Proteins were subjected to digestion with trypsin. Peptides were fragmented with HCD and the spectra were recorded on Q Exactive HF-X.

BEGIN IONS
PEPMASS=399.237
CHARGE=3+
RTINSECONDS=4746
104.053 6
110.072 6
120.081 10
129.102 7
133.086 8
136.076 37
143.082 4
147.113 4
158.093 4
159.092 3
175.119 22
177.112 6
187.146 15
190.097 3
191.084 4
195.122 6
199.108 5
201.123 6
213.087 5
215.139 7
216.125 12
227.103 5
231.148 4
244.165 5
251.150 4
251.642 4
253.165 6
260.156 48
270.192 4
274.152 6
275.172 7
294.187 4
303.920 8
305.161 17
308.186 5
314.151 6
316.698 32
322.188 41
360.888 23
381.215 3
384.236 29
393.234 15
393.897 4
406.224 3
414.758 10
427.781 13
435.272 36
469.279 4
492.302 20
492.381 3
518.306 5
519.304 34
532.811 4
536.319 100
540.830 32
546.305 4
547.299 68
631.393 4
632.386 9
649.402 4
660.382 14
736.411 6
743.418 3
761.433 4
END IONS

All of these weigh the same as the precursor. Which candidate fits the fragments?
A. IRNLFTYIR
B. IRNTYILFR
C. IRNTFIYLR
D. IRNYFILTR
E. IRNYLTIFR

Selected: E, IRNYLTIFR. The b and y ion matches total 3 for A, 7 for B, 3 for C, 6 for D and 12 for E.

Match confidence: secure, 99%
Peak assignments:
| m/z | ion |
|---|---|
| 536.319 | y4+ |
| 547.299 | b4+ |
| 322.188 | y2+ |
| 136.076 | imm(Y) |
| 435.272 | y3+ |
| 519.304 | a4+ |
| 384.236 | b3+ |
| 175.119 | y1+ |
| 305.161 | y2-NH3+ |
| 187.146 | internal LT-CO |
| 393.234 | p-H2O+++ |
| 660.382 | b5+ |
| 120.081 | imm(F) |
| 632.386 | a5+ |
| 215.139 | internal LT |
| 253.165 | b2-NH3+ |
| 274.152 | b4++ |
| 518.306 | y4-H2O+ |
| 631.393 | y5-H2O+ |
| 158.093 | y1-NH3+ |
| 270.192 | b2+ |
| 761.433 | b6+ |
| 649.402 | y5+ |
| 743.418 | b6-H2O+ |
| 381.215 | b6++ |